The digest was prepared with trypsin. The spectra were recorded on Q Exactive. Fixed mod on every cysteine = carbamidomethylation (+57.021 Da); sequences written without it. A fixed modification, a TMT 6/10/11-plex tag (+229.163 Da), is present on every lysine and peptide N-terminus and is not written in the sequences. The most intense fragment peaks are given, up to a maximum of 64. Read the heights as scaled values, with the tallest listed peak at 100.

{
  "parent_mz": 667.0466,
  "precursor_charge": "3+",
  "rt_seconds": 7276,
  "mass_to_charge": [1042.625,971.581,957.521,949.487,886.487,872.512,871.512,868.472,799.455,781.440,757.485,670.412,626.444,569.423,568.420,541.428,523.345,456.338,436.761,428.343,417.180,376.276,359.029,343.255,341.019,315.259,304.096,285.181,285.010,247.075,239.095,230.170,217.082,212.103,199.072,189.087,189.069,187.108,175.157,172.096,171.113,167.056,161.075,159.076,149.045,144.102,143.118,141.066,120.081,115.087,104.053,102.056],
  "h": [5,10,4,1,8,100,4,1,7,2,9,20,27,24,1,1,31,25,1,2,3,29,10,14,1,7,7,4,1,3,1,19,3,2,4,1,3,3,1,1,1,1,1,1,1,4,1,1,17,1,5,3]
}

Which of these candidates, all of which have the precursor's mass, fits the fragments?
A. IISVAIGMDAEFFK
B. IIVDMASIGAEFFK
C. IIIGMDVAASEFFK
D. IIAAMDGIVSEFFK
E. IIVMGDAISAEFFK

C, namely IIIGMDVAASEFFK.

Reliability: 99%
Interpreted peaks:
102.056: imm E
104.053: imm M
120.081: imm F
141.066: AS-H2O internal
143.118: IG-CO internal
159.076: AS internal
161.075: GM-CO internal
171.113: IG internal
189.069: GM internal
189.087: SE-CO internal
199.072: SE-H2O internal
217.082: SE internal
230.170: intact tag
247.075: MD internal
304.096: GMD internal
315.259: a1
343.255: b1
376.276: y1
417.180: IGMD internal
428.343: a2
456.338: b2
523.345: y2
541.428: a3
569.423: b3
626.444: b4
670.412: y3
757.485: b5
781.440: y4-H2O
799.455: y4
868.472: y5-H2O
872.512: b6
886.487: y5
957.521: y6
971.581: b7
1042.625: b8